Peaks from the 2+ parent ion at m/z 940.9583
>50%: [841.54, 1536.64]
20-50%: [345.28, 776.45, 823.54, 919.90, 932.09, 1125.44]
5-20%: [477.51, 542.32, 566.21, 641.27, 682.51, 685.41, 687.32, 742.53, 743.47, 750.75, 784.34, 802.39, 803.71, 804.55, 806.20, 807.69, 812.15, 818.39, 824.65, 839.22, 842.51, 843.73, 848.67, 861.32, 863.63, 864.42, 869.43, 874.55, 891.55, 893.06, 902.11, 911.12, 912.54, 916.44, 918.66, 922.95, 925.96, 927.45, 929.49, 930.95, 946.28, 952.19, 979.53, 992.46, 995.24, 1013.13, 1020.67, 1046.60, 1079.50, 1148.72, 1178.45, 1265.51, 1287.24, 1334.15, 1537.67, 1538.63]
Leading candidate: (+229.16)-DPSSSVSGTFGC(+125.05)LGGR
Reliability: 90%
Not ruled out: none
Formula: C76[13C]4H126N21[15N]O28S
Precursor mass error: +4.4 ppm
Intensity explained: 31%
Cleavages seen: 7 of 15
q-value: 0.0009
Species: Mus musculus
Interpreted peaks:
y6	687.32
y9 +GTF	992.46
y10 +S	1079.50
y11 +V	1178.45
y12 +S	1265.51
y15 +PSS	1536.64
b1 +(+229.16)-D	345.28
b6	802.39
b8 +SG	946.28
b5-H2O	685.41
b6-H2O	784.34
a7	861.32
prec-H2O++	932.09
y15 iso1	1537.67

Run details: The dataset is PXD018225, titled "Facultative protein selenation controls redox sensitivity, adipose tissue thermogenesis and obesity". Sample origin: Mus musculus. The proteins underwent trypsin digestion. The instrument in this experiment was LTQ Orbitrap Velos; ions were fragmented by CID. Low-resolution MS/MS; allow 0.5 m/z on fragment masses.